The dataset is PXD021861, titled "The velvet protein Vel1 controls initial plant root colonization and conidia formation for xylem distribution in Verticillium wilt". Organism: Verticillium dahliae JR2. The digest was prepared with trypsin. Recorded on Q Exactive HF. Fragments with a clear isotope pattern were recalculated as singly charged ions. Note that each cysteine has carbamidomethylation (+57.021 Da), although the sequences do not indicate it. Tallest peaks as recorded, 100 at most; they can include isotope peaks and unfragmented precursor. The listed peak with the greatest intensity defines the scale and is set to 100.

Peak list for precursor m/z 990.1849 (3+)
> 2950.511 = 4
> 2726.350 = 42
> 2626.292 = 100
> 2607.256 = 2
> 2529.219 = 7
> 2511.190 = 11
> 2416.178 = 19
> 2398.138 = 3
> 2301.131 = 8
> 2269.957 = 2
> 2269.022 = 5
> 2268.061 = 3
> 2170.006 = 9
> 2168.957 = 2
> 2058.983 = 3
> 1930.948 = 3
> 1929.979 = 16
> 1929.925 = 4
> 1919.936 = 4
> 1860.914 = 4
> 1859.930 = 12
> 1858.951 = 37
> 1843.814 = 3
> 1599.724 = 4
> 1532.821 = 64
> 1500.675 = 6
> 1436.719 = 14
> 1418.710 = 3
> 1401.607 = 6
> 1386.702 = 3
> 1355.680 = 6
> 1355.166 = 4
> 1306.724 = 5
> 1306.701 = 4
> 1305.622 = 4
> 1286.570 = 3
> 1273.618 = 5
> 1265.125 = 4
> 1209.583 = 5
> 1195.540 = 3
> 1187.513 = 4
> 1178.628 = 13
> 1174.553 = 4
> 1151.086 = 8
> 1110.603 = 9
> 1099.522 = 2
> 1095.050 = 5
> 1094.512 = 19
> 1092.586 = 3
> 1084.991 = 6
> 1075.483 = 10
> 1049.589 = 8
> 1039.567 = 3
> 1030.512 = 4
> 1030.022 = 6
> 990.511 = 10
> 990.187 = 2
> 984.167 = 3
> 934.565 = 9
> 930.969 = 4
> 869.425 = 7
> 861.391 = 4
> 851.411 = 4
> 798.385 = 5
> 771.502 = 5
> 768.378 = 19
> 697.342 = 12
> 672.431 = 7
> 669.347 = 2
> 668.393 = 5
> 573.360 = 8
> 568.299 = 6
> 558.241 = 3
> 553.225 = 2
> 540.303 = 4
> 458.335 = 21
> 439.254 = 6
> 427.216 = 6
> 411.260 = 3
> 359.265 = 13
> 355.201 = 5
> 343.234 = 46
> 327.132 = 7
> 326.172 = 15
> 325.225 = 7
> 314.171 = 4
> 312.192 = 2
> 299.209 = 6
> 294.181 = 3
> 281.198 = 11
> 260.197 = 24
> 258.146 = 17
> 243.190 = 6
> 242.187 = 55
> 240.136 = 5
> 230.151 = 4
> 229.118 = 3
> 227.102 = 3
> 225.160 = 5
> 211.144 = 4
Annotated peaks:
* 260.20 = y2 +LK
* 359.27 = y3 +V
* 458.34 = y4 +V
* 573.36 = y5 +D
* 672.43 = y6 +V
* 771.50 = y7 +V
* 934.57 = y8 +Y
* 1049.59 = y9 +D
* 1178.63 = y10 +E
* 1306.72 = y11 +K
* 1532.82 = y13 +PE
* 1858.95 = y16 +PND
* 1929.98 = y17 +A
* 2058.98 = y18 +E
* 1030.02 = y18^2
* 2301.13 = y20 +LE
* 1151.09 = y20^2
* 2416.18 = y21 +D
* 2529.22 = y22 +I
* 1265.13 = y22^2
* 2626.29 = y23 +P
* 242.19 = b2 +LK
* 343.23 = b3 +T
* 668.39 = b6 +PID
* 1039.57 = b9 +LEE
* 1110.60 = b10 +A
* 1436.72 = b13 +PND
* 1919.94 = b17
* 1099.52 = b19^2 +DY
* 2511.19 = b22 +VVD
* 1305.62 = b23^2 +V
* 1355.17 = b24^2 +V
* 2398.14 = y21-H2O
* 225.16 = b2-NH3
* 325.23 = b3-H2O
* 1092.59 = b10-H2O
* 1418.71 = b13-H2O
* 984.17 = parent-H2O^3
* 990.19 = parent^3
* 211.14 = int. PI
* 227.10 = int. PE
* 229.12 = int. ID
* 230.15 = int. KT
* 240.14 = int. EK-H2O
* 258.15 = int. EK
* 294.18 = int. TPI-H2O
* 312.19 = int. TPI
* 314.17 = int. VVD
* 326.17 = int. PID
* 327.13 = int. PND
* 427.22 = int. TPID
* 439.25 = int. PIDL
* 553.23 = int. PNDPE
* 568.30 = int. PIDLE
* 697.34 = int. PIDLEE
* 243.19 = b2 13C
What it could be:
1. LKTPIDLEEAPNDPEKEDYVVDVVLK - almost certain, 99%
Precursor error: +0.0 ppm; Bonds covered: 19 of 25; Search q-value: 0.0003; Protein: Pyruvate decarboxylase (BJF96_g10023, A0A2J8D0J1); Position in protein: 189-214; Organism: Verticillium dahliae; Order taken from the database: L1-K2, L7-E8, P11-D13, P14-E15, L25-K26